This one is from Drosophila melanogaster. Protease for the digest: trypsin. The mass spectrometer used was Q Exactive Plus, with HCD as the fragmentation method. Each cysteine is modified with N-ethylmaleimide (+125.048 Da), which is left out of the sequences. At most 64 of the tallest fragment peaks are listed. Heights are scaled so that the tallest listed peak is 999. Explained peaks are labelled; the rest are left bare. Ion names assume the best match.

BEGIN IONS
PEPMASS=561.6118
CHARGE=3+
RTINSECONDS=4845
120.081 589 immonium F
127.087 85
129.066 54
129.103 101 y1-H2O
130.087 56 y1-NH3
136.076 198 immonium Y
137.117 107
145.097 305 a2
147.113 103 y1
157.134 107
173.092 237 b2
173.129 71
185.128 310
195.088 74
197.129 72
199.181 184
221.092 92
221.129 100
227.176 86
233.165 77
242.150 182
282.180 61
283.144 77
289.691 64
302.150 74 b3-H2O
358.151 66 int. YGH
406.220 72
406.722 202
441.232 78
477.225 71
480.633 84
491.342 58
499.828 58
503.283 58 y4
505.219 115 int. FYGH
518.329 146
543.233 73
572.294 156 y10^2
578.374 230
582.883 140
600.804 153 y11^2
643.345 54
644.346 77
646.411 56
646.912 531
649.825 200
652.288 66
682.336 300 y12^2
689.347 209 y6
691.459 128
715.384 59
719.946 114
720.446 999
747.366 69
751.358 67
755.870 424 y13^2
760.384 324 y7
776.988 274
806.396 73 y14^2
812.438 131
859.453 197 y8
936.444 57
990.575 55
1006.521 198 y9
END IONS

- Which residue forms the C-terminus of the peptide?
  Lysine, symbol K.

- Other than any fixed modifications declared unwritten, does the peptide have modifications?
  None to report.

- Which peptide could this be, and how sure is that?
  1. ATFYGHFVAGEDQIK	99%

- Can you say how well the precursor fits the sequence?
  Compared with the calculated m/z (561.6106), the error amounts to +2.1 ppm.

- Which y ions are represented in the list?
  y1, y4, y6, y7, y8, y9, y10, y11, y12, y13 and y14.

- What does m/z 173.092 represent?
  The peak at m/z 173.092 is b2: the first 2 residues (AT), charge 1+.

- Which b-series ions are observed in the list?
  b2.